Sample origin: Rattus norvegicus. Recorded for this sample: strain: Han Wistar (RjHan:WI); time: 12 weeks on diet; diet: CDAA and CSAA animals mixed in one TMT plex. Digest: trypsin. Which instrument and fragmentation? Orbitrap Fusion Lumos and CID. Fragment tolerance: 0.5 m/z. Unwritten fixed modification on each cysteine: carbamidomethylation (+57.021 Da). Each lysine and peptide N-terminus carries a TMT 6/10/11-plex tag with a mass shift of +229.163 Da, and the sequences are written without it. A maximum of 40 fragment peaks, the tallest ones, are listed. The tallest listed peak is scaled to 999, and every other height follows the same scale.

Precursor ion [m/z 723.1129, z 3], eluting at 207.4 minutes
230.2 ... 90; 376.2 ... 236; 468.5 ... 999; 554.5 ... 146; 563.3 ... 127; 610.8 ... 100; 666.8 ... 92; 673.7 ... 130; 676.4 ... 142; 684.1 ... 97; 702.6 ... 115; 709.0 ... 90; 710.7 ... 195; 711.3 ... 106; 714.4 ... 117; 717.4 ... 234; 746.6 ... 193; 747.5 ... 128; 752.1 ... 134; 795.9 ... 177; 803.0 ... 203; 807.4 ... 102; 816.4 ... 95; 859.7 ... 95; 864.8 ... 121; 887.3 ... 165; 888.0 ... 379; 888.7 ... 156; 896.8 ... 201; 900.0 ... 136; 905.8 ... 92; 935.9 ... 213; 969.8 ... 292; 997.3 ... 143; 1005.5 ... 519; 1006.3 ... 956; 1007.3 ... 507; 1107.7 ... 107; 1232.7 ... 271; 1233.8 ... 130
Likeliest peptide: YGLLASILGDKTTK
Probability: 99%
Modifications: only the fixed ones | Explained intensity: 46% | Bond coverage: 10 of 13 | Neutral mass: 2166.317 Da
Peak assignments:
- 376.2: y1
- 468.5: y4++
- 554.5: y6++
- 563.3: b3
- 610.8: y7++
- 676.4: b4
- 711.3: y9++
- 717.4: p-H2O+++
- 746.6: y10++
- 795.9: b11++
- 803.0: y11++
- 816.4: b6-H2O
- 859.7: y12++
- 888.0: y13++
- 896.8: b13++
- 1107.7: y6
- 1232.7: b10
- 1233.8: b10 isotope